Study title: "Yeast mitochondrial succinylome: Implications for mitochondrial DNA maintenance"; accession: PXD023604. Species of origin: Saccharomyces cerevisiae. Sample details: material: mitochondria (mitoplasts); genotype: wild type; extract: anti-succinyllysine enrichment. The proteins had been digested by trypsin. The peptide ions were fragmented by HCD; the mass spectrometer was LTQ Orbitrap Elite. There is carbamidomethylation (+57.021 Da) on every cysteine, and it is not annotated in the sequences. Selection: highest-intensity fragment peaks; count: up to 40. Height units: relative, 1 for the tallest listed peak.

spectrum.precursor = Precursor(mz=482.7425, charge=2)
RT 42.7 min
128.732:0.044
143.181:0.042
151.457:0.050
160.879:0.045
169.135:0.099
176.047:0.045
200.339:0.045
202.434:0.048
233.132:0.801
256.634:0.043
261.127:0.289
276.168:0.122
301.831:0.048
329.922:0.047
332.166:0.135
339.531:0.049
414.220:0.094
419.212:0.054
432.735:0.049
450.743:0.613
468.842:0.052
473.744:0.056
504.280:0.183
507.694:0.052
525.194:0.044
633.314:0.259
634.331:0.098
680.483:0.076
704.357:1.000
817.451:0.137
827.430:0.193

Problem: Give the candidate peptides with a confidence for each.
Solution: M[Oxidation]LAEK[Succinyl]TR (high)

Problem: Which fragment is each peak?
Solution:
mz,ion
233.132,a2
261.127,b2
276.168,y2
332.166,b3
450.743,p-CH4SO^2
473.744,p-H2O^2
504.280,y3
633.314,y4
704.357,y5
817.451,y6